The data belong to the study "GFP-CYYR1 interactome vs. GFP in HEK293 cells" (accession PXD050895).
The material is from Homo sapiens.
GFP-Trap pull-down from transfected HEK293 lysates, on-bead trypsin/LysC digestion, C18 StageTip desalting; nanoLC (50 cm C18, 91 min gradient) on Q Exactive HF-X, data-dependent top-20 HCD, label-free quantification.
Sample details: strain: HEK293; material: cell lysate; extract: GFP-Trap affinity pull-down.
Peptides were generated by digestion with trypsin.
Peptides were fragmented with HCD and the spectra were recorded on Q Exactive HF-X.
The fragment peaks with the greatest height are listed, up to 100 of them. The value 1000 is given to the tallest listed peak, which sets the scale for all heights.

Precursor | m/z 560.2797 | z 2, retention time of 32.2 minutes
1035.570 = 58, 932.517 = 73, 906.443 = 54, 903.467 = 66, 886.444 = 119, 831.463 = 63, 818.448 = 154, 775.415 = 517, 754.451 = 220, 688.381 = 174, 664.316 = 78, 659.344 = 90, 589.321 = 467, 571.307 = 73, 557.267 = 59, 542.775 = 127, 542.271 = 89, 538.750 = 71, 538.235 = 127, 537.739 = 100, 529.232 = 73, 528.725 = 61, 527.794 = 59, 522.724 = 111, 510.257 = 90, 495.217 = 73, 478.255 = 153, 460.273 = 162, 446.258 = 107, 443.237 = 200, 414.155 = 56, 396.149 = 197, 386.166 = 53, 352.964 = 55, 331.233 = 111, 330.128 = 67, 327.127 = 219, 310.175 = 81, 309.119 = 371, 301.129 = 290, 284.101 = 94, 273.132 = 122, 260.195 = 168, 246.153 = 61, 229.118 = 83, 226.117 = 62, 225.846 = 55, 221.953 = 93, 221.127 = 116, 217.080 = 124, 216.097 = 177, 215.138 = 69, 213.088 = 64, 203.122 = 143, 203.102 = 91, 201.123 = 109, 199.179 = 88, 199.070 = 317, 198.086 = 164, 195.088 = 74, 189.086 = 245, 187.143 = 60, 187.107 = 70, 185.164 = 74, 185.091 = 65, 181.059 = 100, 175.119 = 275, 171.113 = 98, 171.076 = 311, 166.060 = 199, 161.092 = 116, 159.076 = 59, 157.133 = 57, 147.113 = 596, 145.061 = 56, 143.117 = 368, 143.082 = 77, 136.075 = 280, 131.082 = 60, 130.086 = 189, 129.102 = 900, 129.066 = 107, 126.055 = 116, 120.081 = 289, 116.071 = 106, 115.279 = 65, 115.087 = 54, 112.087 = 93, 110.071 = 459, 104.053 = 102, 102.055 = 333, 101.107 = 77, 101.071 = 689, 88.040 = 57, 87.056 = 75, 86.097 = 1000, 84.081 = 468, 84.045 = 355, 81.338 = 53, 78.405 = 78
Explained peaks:
| m/z | ion |
|---|---|
| 147.11 | y1+ |
| 260.20 | y2+ |
| 331.23 | y3+ |
| 460.27 | y4+ |
| 589.32 | y5+ |
| 688.38 | y6+ |
| 775.42 | y7+ |
| 903.47 | y8+ |
| 217.08 | b2+ |
| 129.10 | y1-H2O+ |
| 130.09 | y1-NH3+ |
| 571.31 | y5-H2O+ |
| 886.44 | y8-NH3+ |
| 443.24 | y8-H2O++ |
| 199.07 | b2-H2O+ |
| 327.13 | b3-H2O+ |
| 414.16 | b4-H2O+ |
| 102.06 | a1+ |
| 189.09 | a2+ |
| 330.13 | int EEA |
| 84.05 | immonium E-H2O |
| 84.08 | immonium K-NH3 |
| 86.10 | immonium L/I |
| 101.07 | immonium Q |
| 101.11 | immonium K |
Putative IDs:
#1 ESQSVEEALK: very high, 99%
Monoisotopic mass: 1118.5455 Da; Mass error: -0.6 ppm; Share of listed intensity explained: 47%; Bonds covered: 8 of 9; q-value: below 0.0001; Source protein: GMP synthase [glutamine-hydrolyzing] (GMPS, P49915); Protein positions: 279-288; Organism: Homo sapiens; Observed mass: 1118.545 Da